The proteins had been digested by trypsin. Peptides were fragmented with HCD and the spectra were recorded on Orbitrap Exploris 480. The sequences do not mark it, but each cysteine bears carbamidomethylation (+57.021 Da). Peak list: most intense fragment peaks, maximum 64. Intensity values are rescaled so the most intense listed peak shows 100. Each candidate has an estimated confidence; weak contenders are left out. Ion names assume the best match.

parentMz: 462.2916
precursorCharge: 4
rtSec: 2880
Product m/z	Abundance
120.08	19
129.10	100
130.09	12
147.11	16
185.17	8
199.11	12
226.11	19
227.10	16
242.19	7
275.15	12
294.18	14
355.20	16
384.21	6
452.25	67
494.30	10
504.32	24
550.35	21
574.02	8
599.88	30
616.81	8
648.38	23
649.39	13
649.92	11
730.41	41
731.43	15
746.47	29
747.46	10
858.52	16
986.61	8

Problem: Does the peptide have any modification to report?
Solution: No modification to report.

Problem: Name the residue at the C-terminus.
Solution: K = lysine.

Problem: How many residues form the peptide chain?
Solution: Length: 16 residues.

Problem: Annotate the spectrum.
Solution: 120.08 is immonium F, 129.10 is y(1)-H2O, 130.09 is y(1)-NH3, 147.11 is y(1), 199.11 is PE-CO internal, 227.10 is PE internal, 242.19 is LK internal, 275.15 is b(5)++, 294.18 is y(2), 355.20 is b(3), 452.25 is b(4), 504.32 is y(4), 550.35 is y(9)++, 599.88 is y(10)++, 648.38 is b(6), 730.41 is y(6), 746.47 is y(13)++, 858.52 is y(7), 986.61 is y(8)

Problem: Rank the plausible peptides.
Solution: KPEPPVVLKKPEPLFK [0.90]

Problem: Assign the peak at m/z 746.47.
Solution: It is y(13)++ at m/z 746.47: the last 13 residues (PPVVLKKPEPLFK), charge 2+.

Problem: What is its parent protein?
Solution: Titin (TTN, A0ABM5EUM0, Pogona vitticeps), residues 12578 to 12593.

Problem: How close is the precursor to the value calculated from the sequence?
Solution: Error +13.3 ppm vs. calculated m/z 462.2855.